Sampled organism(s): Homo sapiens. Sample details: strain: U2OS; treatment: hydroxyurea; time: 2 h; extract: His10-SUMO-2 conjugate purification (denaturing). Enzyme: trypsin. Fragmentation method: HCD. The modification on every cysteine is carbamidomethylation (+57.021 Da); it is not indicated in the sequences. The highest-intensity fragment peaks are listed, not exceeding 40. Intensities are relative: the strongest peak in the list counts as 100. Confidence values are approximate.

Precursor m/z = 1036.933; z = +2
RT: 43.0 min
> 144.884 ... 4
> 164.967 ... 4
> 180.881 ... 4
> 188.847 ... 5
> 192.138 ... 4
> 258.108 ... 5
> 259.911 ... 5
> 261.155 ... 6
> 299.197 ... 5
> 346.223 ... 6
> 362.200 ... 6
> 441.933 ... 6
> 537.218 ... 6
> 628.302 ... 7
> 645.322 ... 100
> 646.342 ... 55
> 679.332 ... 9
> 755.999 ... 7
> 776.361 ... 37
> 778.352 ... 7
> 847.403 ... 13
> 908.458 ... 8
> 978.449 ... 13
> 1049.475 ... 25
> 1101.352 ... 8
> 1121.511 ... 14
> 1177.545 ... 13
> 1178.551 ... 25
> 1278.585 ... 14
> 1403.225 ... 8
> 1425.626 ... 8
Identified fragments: 261.155 y2 +NK; 362.200 y3 +T; 645.322 y6 +PAD; 776.361 y7 +M; 847.403 y8 +A; 978.449 y9 +M; 1049.475 y10 +A; 1177.545 y12 +GA; 1278.585 y13 +T; 1425.626 y14 +M(ox); 628.302 y6-NH3; 258.108 int. QE
Peptide call: MMQEQM(ox)TGAAMAMPADTNK 80% / M(ox)MQEQMTGAAMAMPADTNK 10% / MM(ox)QEQMTGAAMAMPADTNK 10%
Positional isomers that this scan does not fully resolve.
Organism: Homo sapiens
Precursor neutral mass: 2071.851 Da